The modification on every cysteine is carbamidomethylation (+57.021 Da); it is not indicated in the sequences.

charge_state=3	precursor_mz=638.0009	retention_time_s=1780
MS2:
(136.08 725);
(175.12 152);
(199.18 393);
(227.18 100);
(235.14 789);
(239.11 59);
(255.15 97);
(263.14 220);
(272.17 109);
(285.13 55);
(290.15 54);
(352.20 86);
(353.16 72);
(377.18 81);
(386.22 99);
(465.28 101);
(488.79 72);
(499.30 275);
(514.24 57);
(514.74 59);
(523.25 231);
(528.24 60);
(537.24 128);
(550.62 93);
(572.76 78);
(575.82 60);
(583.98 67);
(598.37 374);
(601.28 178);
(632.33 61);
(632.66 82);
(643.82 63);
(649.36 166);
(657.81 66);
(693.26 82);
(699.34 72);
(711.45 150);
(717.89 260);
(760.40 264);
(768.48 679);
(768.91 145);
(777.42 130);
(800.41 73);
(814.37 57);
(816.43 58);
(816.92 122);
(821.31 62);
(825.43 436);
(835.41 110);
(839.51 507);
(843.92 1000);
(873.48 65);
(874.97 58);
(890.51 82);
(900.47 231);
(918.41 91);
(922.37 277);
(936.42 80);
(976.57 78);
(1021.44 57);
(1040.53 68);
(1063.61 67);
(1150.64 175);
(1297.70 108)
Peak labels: 175.12 y1 | 272.17 y2 | 386.22 y3 | 499.30 y4 | 598.37 y5 | 711.45 y6 | 768.48 y7 | 839.51 y8 | 976.57 y9 | 488.79 y9++ | 1063.61 y10 | 1150.64 y11 | 575.82 y11++ | 1297.70 y12 | 649.36 y12++ | 717.89 y13++ | 825.43 y15++ | 550.62 y15+++ | 874.97 y16++ | 263.14 b2 | 377.18 b3 | 936.42 b8 | 537.24 b9++ | 572.76 b10++ | 601.28 b11++ | 657.81 b12++ | 255.15 y2-NH3 | 816.92 y15-NH3++ | 918.41 b8-H2O | 528.24 b9-H2O++ | 235.14 a2 | 632.33 precursor-NH3+++ | 239.11 int. TH | 285.13 int. HF | 353.16 int. NTH | 136.08 Y immonium | 632.66 precursor-NH3+++ M+1
Rank 1: YVNTHFSSHAGLVLNPR
Probability correct: 0.99
Modifications: none | Monoisotopic mass: 1910.9751 Da | Intensity explained: 63% | Bonds covered: 16 of 16 | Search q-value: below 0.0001 | From protein: Hemin-degrading factor (GPY51_01925, A0A6L9JJ53) | Location: 81-97 | Measured neutral mass: 1910.981 Da

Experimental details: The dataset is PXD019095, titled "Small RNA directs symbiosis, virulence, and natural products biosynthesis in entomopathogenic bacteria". Organism: Photorhabdus laumondii. Peptides were produced with trypsin as the protease. Instrument | Q Exactive.